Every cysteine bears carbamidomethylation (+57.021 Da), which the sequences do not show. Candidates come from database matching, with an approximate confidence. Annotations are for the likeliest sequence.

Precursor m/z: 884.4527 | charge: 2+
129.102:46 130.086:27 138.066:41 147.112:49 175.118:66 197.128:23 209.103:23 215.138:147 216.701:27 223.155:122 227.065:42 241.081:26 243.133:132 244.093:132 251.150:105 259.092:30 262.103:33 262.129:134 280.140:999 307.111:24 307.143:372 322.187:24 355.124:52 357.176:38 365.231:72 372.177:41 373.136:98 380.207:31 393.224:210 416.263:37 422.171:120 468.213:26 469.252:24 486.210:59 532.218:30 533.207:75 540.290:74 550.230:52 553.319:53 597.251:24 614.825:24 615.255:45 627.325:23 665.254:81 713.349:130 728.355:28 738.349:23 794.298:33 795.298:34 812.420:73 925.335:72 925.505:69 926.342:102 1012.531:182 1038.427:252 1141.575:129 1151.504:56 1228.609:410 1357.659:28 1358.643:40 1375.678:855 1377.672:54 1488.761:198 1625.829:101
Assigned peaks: 175.118 y1; 416.263 y3; 553.319 y4; 713.349 y5; 812.420 y6; 925.505 y7; 1012.531 y8; 1141.575 y9; 1228.609 y10; 1375.678 y11; 1488.761 y12; 1625.829 y13; 280.140 b3; 393.224 b4; 540.290 b5; 627.325 b6; 1357.659 y11-H2O; 1358.643 y11-NH3; 262.129 b3-H2O; 738.349 b7-H2O; 365.231 a4; 209.103 internal-AH; 223.155 internal-HI-CO; 251.150 internal-HI; 322.187 internal-AHI; 469.252 internal-AHIF
Top candidate: AAHIFSESLVCHQIR
Confidence: 99%
Calculated monoisotopic mass: 1766.8886 Da; Error: +1.3 ppm; Explained intensity: 62%; Taxon: Rattus norvegicus; Precursor neutral mass: 1766.891 Da

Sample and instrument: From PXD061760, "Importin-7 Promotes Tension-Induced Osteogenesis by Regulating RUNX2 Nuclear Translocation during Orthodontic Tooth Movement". The sample analysed here came from Rattus norvegicus. Conditions of this sample: material: bone marrow mesenchymal stem cells (lysate); pull-down: anti-IPO7 antibody; extract: immunoprecipitate. The peptides result from digestion with trypsin. Instrument for these spectra: Q Exactive. Fragments with a clear isotope pattern were recalculated as singly charged ions.